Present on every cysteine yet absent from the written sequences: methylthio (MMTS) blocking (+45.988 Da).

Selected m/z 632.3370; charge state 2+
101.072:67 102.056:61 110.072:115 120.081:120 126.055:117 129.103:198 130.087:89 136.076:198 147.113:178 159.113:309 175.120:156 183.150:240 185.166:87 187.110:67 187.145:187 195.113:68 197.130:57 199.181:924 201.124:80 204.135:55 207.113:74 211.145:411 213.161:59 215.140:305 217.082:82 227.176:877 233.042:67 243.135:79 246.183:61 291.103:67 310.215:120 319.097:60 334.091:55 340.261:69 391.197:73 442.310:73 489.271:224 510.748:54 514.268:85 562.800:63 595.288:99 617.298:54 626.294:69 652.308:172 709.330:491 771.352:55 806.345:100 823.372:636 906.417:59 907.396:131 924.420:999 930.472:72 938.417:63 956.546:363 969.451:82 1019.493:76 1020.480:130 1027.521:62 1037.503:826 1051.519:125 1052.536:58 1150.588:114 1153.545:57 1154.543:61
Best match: ILLTNGGGFSER, probability 0.99
Calculated mass: 1262.6619 Da
Matched intensity: 60%
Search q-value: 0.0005
Termini: one end was not made by the enzyme
Fragment ions:
m/z 102.056: Imm-E
m/z 120.081: Imm-F
m/z 175.120: y1
m/z 187.145: int. LT-CO
m/z 197.130: int. LT-H2O
m/z 199.181: a2
m/z 215.140: int. LT
m/z 217.082: int. SE
m/z 227.176: b2
m/z 340.261: b3
m/z 391.197: y3
m/z 510.748: y10-NH3++
m/z 595.288: y5
m/z 652.308: y6
m/z 709.330: y7
m/z 806.345: y8-NH3
m/z 823.372: y8
m/z 906.417: y9-H2O
m/z 907.396: y9-NH3
m/z 924.420: y9
m/z 1019.493: y10-H2O
m/z 1020.480: y10-NH3
m/z 1037.503: y10
m/z 1150.588: y11

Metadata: Sampled organism(s): Saccharomyces cerevisiae. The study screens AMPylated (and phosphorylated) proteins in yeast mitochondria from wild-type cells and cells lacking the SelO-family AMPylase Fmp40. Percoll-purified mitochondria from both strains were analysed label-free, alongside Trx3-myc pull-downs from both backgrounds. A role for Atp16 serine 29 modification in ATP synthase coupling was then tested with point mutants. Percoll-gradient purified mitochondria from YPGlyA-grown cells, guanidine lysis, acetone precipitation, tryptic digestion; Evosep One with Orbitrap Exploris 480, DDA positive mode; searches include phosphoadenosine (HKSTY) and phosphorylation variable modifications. Cleaved with trypsin.